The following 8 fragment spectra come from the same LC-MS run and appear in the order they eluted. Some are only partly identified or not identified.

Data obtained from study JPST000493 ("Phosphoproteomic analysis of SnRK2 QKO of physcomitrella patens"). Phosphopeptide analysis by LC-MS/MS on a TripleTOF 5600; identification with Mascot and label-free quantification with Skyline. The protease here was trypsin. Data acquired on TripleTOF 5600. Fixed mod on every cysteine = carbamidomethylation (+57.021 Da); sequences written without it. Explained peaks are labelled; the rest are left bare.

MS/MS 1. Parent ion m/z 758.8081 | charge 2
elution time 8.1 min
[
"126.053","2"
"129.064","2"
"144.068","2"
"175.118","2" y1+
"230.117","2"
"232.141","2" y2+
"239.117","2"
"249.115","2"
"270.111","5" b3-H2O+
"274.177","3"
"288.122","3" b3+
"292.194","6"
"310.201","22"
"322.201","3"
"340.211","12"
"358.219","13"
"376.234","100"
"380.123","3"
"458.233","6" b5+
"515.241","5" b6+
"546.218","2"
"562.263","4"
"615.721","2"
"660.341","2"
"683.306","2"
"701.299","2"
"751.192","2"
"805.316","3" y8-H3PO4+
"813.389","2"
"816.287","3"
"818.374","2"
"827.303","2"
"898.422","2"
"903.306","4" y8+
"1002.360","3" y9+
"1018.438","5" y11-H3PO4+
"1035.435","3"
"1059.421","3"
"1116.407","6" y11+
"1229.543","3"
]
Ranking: {"[Acetyl]-ASSLGGVS[Phospho]ADACSGR": "possible, 50%", "[Acetyl]-ASSLGGVSADACS[Phospho]GR": "possible, 45%"}

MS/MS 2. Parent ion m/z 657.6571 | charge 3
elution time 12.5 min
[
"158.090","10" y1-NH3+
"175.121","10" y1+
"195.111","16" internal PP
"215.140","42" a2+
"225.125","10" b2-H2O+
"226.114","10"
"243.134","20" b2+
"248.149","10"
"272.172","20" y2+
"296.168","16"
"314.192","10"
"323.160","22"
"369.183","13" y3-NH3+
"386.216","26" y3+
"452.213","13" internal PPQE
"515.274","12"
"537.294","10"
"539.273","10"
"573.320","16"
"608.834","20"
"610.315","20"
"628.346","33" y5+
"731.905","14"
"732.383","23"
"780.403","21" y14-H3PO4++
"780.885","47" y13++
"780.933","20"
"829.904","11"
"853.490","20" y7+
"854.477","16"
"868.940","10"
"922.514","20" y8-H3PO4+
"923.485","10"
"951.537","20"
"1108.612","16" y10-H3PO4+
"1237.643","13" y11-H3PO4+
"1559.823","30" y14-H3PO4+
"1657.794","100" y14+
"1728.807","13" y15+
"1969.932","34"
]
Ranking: {"ELAPPQESVS[Phospho]PKLENPR": "probable, 95%"}

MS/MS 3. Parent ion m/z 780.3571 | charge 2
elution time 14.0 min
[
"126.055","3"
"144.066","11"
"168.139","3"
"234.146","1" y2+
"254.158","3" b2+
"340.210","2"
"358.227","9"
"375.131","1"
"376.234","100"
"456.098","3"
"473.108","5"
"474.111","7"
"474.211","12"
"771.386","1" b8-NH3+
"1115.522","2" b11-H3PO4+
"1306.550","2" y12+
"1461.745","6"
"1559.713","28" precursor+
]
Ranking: {"RPSFSAAAT[Phospho]EDLSK": "unlikely, 20%", "RPSFS[Phospho]AAATEDLSK": "unlikely, 20%", "RPS[Phospho]FSAAATEDLSK": "unlikely, 15%", "none of these": "possible, 45%"}

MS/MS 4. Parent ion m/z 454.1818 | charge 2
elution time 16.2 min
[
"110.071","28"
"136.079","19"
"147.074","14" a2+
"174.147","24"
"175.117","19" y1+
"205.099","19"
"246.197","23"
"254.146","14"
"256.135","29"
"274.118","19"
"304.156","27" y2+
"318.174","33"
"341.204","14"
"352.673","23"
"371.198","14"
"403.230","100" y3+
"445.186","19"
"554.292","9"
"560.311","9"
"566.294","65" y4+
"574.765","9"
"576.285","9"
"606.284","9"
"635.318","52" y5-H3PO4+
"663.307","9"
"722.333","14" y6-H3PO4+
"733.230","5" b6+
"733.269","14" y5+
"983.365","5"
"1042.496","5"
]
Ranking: {"SSS[Phospho]YVER": "probable, 90%"}

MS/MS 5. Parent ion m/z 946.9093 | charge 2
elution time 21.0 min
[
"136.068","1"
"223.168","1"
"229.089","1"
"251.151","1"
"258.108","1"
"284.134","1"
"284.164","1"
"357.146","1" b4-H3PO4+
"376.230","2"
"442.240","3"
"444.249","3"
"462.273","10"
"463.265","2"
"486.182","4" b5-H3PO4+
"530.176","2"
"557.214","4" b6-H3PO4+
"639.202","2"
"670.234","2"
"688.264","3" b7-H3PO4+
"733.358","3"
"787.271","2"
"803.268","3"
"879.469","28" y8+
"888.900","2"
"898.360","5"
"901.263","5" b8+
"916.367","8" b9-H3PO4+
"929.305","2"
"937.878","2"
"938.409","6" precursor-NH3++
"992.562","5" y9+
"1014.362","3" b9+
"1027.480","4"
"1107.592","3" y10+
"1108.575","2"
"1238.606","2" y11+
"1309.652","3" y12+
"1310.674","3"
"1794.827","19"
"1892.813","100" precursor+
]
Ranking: {"T[Phospho]GSEEAMDIPADQALHK": "likely, 70%", "TGS[Phospho]EEAMDIPADQALHK": "unlikely, 20%"}

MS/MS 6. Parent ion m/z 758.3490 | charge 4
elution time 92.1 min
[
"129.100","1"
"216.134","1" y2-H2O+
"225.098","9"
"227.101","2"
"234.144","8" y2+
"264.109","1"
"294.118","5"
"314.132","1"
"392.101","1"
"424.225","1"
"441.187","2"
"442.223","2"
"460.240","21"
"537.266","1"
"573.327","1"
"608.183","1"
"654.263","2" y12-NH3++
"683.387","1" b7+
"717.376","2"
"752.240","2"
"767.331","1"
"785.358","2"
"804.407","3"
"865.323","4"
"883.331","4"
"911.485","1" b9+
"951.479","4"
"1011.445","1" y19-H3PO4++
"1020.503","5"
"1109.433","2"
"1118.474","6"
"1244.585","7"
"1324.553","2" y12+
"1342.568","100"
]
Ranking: {"RGEGLVAVEPTDHHHADGTTTVDPS[Phospho]HSK": "unlikely, 15%", "RGEGLVAVEPT[Phospho]DHHHADGTTTVDPSHSK": "unlikely, 10%", "RGEGLVAVEPTDHHHADGTTT[Phospho]VDPSHSK": "unlikely, 10%", "RGEGLVAVEPTDHHHADGTT[Phospho]TVDPSHSK": "unlikely, 10%", "none of these": "possible, 55%"}

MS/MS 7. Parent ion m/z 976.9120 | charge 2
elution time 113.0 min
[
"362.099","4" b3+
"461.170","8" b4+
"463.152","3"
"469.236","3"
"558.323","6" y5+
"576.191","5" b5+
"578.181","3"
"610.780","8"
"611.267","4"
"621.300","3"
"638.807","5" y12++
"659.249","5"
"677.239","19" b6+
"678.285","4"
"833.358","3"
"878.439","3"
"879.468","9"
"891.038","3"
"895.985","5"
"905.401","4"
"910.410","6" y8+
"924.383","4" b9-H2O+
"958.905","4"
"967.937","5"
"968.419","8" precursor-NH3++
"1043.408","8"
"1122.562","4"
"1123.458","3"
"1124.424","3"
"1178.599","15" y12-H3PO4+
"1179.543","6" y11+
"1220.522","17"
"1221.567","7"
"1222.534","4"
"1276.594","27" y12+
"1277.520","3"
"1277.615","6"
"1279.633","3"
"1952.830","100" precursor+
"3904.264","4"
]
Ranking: {"DMDVDTPPATGQS[Phospho]PVSQK": "probable, 90%"}
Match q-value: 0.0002

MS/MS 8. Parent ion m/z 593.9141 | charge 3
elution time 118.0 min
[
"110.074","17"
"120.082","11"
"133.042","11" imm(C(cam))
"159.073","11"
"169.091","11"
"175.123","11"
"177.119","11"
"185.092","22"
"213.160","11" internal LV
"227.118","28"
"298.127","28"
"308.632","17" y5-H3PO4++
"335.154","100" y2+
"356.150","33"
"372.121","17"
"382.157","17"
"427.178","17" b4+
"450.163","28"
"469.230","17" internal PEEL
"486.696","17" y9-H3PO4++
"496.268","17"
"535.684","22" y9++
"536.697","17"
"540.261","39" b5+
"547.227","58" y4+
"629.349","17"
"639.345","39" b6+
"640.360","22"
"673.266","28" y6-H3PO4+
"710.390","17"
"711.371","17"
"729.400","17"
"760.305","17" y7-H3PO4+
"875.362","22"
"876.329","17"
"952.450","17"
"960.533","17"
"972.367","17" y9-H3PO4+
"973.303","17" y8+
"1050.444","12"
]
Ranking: {"APEELVAPDSGS[Phospho]PDCR": "confident, 98%"}
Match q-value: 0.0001